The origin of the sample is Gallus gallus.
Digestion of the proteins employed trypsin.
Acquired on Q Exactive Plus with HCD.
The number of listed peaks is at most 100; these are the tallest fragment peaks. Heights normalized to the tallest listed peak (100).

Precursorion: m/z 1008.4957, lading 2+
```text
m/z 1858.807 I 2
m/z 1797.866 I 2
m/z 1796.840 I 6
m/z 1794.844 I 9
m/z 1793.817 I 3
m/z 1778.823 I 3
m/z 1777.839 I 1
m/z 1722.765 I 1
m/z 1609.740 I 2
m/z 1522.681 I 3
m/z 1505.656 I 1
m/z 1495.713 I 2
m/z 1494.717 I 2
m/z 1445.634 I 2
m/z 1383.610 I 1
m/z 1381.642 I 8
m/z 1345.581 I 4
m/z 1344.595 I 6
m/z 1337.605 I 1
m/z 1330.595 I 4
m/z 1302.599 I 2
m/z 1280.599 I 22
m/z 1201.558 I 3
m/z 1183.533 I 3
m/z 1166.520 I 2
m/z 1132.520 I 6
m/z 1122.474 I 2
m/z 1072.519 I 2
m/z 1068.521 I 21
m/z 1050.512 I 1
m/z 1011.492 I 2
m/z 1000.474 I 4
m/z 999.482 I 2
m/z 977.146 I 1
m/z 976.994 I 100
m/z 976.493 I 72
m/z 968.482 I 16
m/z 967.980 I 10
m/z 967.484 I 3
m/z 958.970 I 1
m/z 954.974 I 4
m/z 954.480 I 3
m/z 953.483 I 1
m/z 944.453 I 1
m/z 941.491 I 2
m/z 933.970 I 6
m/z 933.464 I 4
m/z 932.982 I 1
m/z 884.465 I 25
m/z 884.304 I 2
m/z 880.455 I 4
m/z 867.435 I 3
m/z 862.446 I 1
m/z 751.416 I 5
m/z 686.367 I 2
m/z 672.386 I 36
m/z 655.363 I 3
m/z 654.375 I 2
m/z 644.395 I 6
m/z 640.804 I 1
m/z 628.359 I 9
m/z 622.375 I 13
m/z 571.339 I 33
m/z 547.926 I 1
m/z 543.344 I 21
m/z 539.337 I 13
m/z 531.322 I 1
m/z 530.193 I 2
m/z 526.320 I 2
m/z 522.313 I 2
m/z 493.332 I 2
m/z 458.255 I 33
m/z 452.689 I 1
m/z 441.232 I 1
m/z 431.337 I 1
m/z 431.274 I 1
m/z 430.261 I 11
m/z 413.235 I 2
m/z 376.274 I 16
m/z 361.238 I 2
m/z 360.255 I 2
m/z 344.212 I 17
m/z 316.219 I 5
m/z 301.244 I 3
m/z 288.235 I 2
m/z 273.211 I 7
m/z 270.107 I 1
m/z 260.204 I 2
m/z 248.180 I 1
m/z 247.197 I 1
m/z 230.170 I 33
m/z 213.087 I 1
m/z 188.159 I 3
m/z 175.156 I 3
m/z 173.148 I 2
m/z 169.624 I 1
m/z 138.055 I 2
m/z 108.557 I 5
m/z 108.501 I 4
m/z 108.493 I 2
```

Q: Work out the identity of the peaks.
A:
ion	m/z
tag ion	230.170
int. PDG	270.107
a1	316.219
b1	344.212
y1	376.274
a2	430.261
b2-NH3	441.232
b2	458.255
y2-NH3	522.313
int. PDGME	530.193
y2	539.337
a3	543.344
b3	571.339
y3-CH4SO	622.375
b4-H2O	654.375
b4-NH3	655.363
b4	672.386
y3	686.367
b5-H2O	751.416
b6-NH3	867.435
y5-CH4SO	880.455
b6	884.465
b7	941.491
y5	944.453
precursor-CH4SO²⁺	976.493
precursor-CH4SO²⁺+i	976.994
precursor-H2O²⁺	999.482
y6-CH4SO	1011.492
y7-CH4SO	1068.521
b8	1072.519
y7	1132.520
b9	1201.558
y9-CH4SO	1280.599
b10	1330.595
y9	1344.595
y10-CH4SO	1381.642
y10	1445.634

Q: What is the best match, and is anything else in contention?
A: (tmt)-NNITPDGMEEM(ox)YK(tmt)
Confidence in the match: secure, 99%

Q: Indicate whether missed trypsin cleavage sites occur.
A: No site was missed.